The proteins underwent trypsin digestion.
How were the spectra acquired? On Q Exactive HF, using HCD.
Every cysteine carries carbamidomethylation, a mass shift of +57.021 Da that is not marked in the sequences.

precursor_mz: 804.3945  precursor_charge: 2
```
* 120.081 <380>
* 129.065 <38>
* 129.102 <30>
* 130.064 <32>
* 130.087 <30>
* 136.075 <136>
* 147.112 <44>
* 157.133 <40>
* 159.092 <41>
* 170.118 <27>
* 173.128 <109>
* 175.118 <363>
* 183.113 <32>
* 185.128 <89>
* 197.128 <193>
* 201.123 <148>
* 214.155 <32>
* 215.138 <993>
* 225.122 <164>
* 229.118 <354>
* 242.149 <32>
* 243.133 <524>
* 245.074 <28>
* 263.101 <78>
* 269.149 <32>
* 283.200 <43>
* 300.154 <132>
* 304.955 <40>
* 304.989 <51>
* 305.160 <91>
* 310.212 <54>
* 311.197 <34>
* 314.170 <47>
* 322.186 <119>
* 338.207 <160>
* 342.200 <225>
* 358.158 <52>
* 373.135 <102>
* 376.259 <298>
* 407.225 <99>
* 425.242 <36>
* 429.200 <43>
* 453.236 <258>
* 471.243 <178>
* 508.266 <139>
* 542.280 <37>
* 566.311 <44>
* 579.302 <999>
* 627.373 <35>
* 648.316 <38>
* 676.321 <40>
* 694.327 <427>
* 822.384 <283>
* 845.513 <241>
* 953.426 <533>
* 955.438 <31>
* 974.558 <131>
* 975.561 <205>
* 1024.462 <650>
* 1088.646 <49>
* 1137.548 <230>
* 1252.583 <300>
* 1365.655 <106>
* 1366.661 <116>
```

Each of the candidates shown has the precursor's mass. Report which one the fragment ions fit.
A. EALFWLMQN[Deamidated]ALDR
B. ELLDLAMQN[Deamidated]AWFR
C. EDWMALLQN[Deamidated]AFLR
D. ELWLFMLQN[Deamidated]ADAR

B
In terms of matched b and y ions, the counts are 2 for A, 13 for B, 3 for C and 3 for D.

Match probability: 99%
Peak labels:
mz,ion
120.081,imm. F
157.133,int(LA-CO)
159.092,imm. W
175.118,y1
185.128,int(LA)
201.123,int(LD-CO)
215.138,a2
225.122,b2-H2O
229.118,int(LD)
243.133,b2
300.154,int(DLA)
305.160,y2-NH3
322.186,y2
338.207,b3-H2O
342.200,int(LLD)
453.236,b4-H2O
471.243,b4
508.266,y3
566.311,b5-H2O
579.302,y4
694.327,y5
822.384,y6
953.426,y7
1024.462,y8
1137.548,y9
1252.583,y10
1365.655,y11
1366.661,y11 isotope